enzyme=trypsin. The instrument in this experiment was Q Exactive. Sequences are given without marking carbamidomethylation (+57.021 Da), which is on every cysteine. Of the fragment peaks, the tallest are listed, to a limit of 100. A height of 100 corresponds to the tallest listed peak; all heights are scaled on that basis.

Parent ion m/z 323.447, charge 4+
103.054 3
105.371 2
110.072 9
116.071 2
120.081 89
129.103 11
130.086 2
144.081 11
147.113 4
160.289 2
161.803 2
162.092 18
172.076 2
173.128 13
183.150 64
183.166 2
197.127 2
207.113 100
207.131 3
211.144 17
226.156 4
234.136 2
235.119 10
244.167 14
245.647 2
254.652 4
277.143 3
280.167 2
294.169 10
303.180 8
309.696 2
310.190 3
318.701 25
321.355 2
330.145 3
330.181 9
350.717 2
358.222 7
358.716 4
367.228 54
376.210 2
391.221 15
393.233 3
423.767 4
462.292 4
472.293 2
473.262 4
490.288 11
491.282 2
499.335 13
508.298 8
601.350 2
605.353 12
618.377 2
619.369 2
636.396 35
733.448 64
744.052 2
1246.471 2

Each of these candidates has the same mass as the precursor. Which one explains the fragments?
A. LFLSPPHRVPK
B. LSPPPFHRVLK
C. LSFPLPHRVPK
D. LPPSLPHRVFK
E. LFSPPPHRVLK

C (LSFPLPHRVPK).

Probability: 99%
Fragment annotation: imm(H) (110.072), imm(F) (120.081), y(1)-H2O+ (129.103), y(1)-NH3+ (130.086), y(1)+ (147.113), a(2)+ (173.128), int(PL-CO) (183.150), int(VP) (197.127), int(PL) (211.144), y(2)-H2O+ (226.156), int(PH) (235.119), y(2)+ (244.167), int(HR) (294.169), y(5)-NH3++ (310.190), y(5)++ (318.701), b(3)-H2O+ (330.181), y(6)-NH3++ (358.716), y(6)++ (367.228), int(PHR) (391.221), y(10)+++ (393.233), y(7)++ (423.767), y(8)++ (472.293), int(PHRV) (490.288), y(4)+ (499.335), y(5)-NH3+ (619.369), y(5)+ (636.396), y(6)+ (733.448)